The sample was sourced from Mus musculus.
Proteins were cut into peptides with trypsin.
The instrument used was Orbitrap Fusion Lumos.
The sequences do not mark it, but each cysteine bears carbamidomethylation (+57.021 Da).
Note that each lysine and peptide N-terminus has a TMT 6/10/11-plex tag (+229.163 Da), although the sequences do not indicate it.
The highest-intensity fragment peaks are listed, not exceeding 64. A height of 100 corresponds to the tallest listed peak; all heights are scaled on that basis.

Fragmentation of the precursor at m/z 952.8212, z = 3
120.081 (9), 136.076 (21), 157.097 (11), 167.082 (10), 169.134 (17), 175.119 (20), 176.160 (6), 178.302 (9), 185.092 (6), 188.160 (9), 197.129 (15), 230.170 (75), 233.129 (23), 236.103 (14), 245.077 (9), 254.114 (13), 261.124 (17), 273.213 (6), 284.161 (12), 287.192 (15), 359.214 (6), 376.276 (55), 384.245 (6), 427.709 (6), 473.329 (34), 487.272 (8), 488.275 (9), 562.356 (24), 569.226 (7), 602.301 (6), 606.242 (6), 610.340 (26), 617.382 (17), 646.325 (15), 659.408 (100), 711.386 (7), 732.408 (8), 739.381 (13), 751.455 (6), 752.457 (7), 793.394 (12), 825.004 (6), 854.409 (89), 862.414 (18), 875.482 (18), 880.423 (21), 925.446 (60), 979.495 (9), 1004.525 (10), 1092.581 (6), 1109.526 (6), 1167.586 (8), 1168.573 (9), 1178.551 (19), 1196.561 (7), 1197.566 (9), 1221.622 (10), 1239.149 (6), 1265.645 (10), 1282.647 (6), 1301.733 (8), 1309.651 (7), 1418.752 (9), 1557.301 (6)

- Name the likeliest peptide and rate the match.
    GPPEEDAPSSLPVSPYESEPWK	very high, 99%

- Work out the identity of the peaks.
  376.276 is y1; 562.356 is y2; 659.408 is y3; 875.482 is y5; 1004.525 is y6; 1167.586 is y7; 287.192 is b1; 384.245 is b2; 610.340 is b4; 739.381 is b5; 854.409 is b6; 925.446 is b7; 1109.526 is b9; 1196.561 is b10; 1309.651 is b11; 1178.551 is b10-H2O; 711.386 is a5; 1168.573 is a10; 157.097 is int PS-CO; 167.082 is int PS-H2O; 169.134 is int PV-CO; 185.092 is int PS; 197.129 is int PV; 233.129 is int PY-CO; 245.077 is int ED; 261.124 is int PY; 284.161 is int PVS; 606.242 is int PYESE; 136.076 is imm Y; 230.170 is whole tag; 1197.566 is b10 iso1

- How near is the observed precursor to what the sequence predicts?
  The computed m/z is 952.8163; the error is therefore +5.1 ppm.